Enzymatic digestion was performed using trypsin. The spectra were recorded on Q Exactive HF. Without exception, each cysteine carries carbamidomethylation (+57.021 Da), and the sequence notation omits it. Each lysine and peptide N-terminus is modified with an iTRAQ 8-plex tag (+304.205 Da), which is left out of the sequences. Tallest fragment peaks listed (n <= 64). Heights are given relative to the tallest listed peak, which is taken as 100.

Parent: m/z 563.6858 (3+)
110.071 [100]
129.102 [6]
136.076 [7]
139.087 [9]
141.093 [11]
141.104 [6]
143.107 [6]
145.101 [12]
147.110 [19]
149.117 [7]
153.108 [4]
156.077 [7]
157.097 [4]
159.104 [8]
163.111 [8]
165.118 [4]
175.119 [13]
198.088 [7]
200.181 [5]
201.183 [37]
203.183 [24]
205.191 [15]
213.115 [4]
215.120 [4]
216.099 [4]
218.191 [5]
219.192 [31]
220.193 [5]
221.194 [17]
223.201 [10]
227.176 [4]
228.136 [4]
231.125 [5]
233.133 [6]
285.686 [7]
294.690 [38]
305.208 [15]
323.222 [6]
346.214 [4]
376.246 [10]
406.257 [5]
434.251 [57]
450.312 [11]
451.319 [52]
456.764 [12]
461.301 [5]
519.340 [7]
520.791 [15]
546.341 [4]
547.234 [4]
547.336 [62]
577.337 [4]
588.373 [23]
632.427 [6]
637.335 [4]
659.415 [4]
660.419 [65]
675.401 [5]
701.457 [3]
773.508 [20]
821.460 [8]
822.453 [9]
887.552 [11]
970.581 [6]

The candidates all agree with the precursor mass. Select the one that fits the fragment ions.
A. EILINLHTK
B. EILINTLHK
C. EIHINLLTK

Pick B, EILINTLHK.

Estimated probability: 99%
Identified fragments: 110.071 [immonium H] | 294.690 [y2++] | 406.257 [a1] | 434.251 [b1] | 451.319 [y1] | 519.340 [a2] | 547.336 [b2] | 588.373 [y2] | 632.427 [a3] | 660.419 [b3] | 701.457 [y3] | 773.508 [b4] | 887.552 [b5] | 970.581 [b6-H2O]